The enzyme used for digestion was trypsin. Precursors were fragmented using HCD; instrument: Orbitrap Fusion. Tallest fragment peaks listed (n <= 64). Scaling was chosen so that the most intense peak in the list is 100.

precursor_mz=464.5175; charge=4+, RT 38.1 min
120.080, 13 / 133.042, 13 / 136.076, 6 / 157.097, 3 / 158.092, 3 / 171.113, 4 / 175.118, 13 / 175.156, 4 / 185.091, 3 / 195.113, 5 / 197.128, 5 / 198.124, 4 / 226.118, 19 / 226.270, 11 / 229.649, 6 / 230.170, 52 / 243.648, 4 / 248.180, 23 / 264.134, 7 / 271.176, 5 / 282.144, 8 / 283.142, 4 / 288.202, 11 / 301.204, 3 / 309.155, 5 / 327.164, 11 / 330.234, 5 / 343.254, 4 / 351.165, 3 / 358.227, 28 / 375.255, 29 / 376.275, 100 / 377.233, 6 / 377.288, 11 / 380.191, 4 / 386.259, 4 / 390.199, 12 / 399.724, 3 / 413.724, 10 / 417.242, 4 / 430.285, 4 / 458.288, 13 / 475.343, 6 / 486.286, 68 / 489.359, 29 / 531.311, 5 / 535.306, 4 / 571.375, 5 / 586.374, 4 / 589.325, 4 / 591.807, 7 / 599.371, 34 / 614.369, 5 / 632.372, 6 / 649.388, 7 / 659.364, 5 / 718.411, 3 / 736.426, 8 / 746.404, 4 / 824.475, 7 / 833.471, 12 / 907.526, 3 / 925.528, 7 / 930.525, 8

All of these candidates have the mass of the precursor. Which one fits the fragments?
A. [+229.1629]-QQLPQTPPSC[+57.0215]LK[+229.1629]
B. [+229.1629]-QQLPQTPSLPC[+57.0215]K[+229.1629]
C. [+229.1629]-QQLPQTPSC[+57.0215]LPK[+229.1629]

[+229.1629]-QQLPQTPPSC[+57.0215]LK[+229.1629], listed as A. Per candidate, the matched b and y ions number 12 for A, 9 for B and 9 for C.

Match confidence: secure, 99%
Peak identities: 376.275: y1 | 489.359: y2 | 649.388: y3 | 736.426: y4 | 833.471: y5 | 417.242: y5(2+) | 930.525: y6 | 358.227: b1 | 486.286: b2 | 599.371: b3 | 824.475: b5 | 925.528: b6 | 718.411: y4-H2O | 907.526: b6-H2O | 330.234: a1 | 458.288: a2 | 571.375: a3 | 157.097: internal PS-CO | 185.091: internal PS | 195.113: internal PP | 198.124: internal PQ-CO | 226.118: internal PQ | 264.134: internal PPS-H2O | 282.144: internal PPS | 309.155: internal PQT-H2O | 327.164: internal PQT | 133.042: Imm-C(cam) | 230.170: tag ion